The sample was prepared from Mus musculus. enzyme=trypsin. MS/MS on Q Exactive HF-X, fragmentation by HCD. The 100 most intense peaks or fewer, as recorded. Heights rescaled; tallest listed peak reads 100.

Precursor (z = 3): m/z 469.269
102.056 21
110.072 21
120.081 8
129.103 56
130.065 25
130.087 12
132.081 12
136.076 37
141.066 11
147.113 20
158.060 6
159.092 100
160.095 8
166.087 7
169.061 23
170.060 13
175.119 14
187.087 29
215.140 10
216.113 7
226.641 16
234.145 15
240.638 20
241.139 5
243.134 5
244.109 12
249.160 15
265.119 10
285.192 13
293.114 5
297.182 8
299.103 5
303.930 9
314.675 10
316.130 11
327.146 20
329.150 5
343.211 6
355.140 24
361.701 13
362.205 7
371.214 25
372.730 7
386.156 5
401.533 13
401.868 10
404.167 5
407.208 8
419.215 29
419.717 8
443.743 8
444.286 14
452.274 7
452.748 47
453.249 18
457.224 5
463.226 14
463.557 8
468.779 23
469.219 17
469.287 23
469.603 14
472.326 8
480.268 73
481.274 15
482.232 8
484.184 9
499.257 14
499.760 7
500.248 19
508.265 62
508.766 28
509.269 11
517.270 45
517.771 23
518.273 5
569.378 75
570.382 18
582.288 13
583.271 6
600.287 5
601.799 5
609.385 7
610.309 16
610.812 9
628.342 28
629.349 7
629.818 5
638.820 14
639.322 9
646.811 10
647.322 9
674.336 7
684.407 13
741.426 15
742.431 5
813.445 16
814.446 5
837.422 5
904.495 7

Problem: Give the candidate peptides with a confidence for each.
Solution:
1. RVSHIEDPALIR	0.99

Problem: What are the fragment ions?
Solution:
175.119  y1
472.326  y4
569.378  y5
285.192  y5(2+)
684.407  y6
813.445  y7
343.211  b3
480.268  b4
240.638  b4(2+)
297.182  b5(2+)
361.701  b6(2+)
837.422  b7
419.215  b7(2+)
120.081  b2-17(2+)
452.274  a4
102.056  immonium E
110.072  immonium H
241.139  b4(2+) 13C
362.205  b6(2+) 13C
419.717  b7(2+) 13C
481.274  b4 13C
570.382  y5 13C
814.446  y7 13C
Another precursor seems to contribute: EGWEYLKEHSK, 3+, precursor 469.23. Ions: y1 147.113, y2 234.145, y4 500.248, y5 628.342, y6 741.426, y7 904.495